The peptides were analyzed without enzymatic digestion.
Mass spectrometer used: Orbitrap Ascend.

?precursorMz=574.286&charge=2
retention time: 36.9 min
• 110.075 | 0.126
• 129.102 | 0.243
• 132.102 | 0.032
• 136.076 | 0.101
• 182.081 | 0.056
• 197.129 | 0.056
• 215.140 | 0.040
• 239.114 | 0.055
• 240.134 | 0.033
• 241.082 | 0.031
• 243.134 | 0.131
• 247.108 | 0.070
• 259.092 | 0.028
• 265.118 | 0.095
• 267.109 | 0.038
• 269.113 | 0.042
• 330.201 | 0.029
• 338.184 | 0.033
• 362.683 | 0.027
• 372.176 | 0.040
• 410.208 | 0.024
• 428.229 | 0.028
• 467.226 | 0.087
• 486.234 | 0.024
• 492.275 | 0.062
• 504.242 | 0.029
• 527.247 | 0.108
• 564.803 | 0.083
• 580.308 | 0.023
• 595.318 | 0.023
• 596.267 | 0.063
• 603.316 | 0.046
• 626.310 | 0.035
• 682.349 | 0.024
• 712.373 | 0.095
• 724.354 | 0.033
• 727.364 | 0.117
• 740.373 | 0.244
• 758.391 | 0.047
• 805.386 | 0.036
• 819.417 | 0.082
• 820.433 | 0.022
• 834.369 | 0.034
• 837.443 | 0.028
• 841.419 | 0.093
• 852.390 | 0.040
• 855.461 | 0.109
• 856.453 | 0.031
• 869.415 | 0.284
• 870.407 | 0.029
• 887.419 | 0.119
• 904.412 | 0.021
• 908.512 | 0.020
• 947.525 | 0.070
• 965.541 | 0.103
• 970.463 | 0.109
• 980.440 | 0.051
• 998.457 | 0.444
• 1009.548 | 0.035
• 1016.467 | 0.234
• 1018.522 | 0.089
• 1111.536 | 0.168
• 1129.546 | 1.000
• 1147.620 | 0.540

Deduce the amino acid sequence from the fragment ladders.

The neutral mass calculated from the precursor m/z 574.286 and charge 2+ is 1146.557 Da.

y series, read from the C-terminus, starting from water plus a proton (19.018):
y1 132.102: +113.084 = L/I
y ion 527.247: +395.145 = a stretch that the mass alone does not identify
y ion 626.310: +99.063 = V
y ion 727.364: +101.054 = T
y ion 855.461: +128.097 = K
y ion 1018.522: +163.061 = Y
From the final y ion to the full peptide (MH+): 129.04 = E

Series: b; read from: N-terminus; start: a proton (1.007):
b ion 758.391: +757.384 = a stretch that the mass alone does not identify
b ion 887.419: +129.028 = E
b ion 1016.467: +129.048 = E
Between the last b ion and the whole peptide (MH+ - H2O): 113.09 = L/I

From b 758.391, y 527.247 and the neutral mass: 137.07 = H

Sequence matched: EYKTVHEEL (theoretical mass 1146.556 Da). These steps cannot tell L from I.

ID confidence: 0.99
Labelled peaks:
132.102,y1
136.076,Y immonium
243.134,y2-H2O
265.118,a2
338.184,internal-TVH
372.176,y3-H2O
428.229,y7++
504.242,b4-H2O
527.247,y4
603.316,b5-H2O
626.310,y5
727.364,y6
740.373,b6-H2O
758.391,b6
837.443,y7-H2O
855.461,y7
869.415,b7-H2O
870.407,b7-NH3
887.419,b7
998.457,b8-H2O
1016.467,b8
1018.522,y8
Looks chimeric with: HTDILKEKY (2+), giving y1 182.081, b2 239.114, b4 467.226, b5 580.308, y7 908.512, b8 965.541